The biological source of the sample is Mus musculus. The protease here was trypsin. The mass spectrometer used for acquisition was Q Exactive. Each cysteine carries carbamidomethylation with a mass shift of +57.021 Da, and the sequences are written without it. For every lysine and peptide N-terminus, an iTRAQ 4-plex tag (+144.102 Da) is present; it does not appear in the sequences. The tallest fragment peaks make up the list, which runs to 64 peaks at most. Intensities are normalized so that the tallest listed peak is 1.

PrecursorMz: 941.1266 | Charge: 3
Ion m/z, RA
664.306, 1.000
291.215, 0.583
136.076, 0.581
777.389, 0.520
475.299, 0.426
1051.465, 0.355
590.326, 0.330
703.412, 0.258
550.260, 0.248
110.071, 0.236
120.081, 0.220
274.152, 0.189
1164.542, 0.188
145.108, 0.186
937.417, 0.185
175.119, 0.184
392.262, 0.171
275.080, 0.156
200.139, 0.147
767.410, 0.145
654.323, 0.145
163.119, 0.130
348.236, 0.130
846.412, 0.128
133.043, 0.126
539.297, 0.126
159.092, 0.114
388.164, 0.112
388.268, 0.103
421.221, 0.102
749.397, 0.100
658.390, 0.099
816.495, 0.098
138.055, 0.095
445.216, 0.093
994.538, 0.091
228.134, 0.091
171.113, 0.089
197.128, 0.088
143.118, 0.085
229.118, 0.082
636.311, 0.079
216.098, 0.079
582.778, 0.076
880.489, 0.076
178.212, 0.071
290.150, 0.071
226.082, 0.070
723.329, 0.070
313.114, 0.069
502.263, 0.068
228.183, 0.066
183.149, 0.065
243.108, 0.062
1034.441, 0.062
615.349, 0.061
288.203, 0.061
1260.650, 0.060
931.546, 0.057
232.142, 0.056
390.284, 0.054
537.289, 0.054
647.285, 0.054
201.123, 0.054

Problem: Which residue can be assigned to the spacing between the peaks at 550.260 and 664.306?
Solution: The peaks are 114.046 apart, matching asparagine (N) with residue mass 114.043.

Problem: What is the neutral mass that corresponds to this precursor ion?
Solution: Taking the proton mass 1.00728 off the m/z and then multiplying by 3 gives 2820.358 Da.

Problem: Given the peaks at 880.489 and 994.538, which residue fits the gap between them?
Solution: Spacing 114.049 -> asparagine (N), residue mass 114.043.

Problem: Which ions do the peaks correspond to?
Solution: y1 (291.22) | y2 (392.26) | y3 (539.30) | y4 (654.32) | y5 (767.41) | y6 (880.49) | y7 (994.54) | b1 (274.15) | b2 (421.22) | b3 (550.26) | b4 (664.31) | b5 (777.39) | b6 (937.42) | b7 (1051.47) | b8 (1164.54) | y3-CH4SO (475.30) | y4-CH4SO (590.33) | y4-H2O (636.31) | y5-CH4SO (703.41) | y5-H2O (749.40) | y6-CH4SO (816.50) | y10-CH4SO (1260.65) | b4-NH3 (647.29) | b7-NH3 (1034.44) | int GL-CO (143.12) | int GL (171.11) | int NI-CO (200.14) | int LD-CO (201.12) | int SQ (216.10) | int NI (228.13) | int LD (229.12) | int QN (243.11) | int CN (275.08) | int NIC (388.16) | F immonium (120.08) | C(cam) immonium (133.04) | Y immonium (136.08) | whole tag (145.11)

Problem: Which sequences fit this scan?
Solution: EFENICNLYGLDSQNIIDM[Oxidation]TK
Conf.: secure